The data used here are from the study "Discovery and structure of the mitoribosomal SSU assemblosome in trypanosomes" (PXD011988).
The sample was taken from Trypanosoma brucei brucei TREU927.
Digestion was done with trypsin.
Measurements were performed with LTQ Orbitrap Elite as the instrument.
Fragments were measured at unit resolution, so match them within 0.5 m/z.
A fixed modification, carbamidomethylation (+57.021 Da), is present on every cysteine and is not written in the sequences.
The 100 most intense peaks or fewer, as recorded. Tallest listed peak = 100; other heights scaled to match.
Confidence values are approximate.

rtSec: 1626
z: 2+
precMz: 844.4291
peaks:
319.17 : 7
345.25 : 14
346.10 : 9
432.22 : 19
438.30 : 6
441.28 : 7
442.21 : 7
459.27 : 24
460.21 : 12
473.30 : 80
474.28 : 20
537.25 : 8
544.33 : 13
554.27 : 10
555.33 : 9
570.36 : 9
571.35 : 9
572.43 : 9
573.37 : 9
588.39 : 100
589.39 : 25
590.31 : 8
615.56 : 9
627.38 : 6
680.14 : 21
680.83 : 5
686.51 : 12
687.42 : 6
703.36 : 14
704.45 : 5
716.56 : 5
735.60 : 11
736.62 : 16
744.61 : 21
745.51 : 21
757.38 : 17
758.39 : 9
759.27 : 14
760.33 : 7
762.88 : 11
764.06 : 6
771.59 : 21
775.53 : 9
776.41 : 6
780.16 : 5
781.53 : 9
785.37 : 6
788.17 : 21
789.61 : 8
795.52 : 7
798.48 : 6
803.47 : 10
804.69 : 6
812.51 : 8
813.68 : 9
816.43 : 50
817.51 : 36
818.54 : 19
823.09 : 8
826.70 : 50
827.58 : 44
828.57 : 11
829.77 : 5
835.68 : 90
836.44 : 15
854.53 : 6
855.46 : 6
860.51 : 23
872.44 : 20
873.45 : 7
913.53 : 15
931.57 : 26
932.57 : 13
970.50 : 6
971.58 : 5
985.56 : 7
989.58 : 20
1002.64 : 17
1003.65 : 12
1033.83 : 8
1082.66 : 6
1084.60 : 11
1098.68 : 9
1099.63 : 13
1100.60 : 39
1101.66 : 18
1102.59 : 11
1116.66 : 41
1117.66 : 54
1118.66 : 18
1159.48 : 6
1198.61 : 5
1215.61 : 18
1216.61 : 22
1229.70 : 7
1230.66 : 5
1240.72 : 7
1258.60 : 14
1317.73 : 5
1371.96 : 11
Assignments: 473.30 (y4) | 588.39 (y5) | 703.36 (y6) | 816.43 (y7) | 931.57 (y8) | 1002.64 (y9) | 1116.66 (y10) | 1229.70 (y11) | 615.56 (y11^2) | 680.14 (y12^2) | 744.61 (y13^2) | 788.17 (y14^2) | 459.27 (b4) | 686.51 (b6) | 757.38 (b7) | 872.44 (b8) | 1100.60 (b10) | 1215.61 (b11) | 771.59 (b14^2) | 570.36 (y5-18) | 798.48 (y7-18) | 913.53 (y8-18) | 1099.63 (y10-17) | 441.28 (b4-18) | 442.21 (b4-17) | 554.27 (b5-18) | 854.53 (b8-18) | 1082.66 (b10-18) | 1198.61 (b11-17) | 544.33 (a5) | 835.68 (parent-18^2) | 474.28 (y4 iso1) | 589.39 (y5 iso1) | 687.42 (b6 iso1) | 704.45 (y6 iso1) | 758.39 (b7 iso1) | 873.45 (b8 iso1) | 932.57 (y8 iso1) | 1003.65 (y9 iso1) | 1101.66 (b10 iso1) | 1230.66 (y11 iso1)
Best hit: LSEEINADLDN[Deamidated]GIRK (99%)
Modified residues: deamidation on N11
Formula: C70H118N20O28
Calculated monoisotopic mass: 1686.8424 Da
Precursor error: +0.7 ppm
Explained intensity: 54%
Bonds covered: 12 of 14
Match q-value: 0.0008
Residues the ladder does not order: G12-R14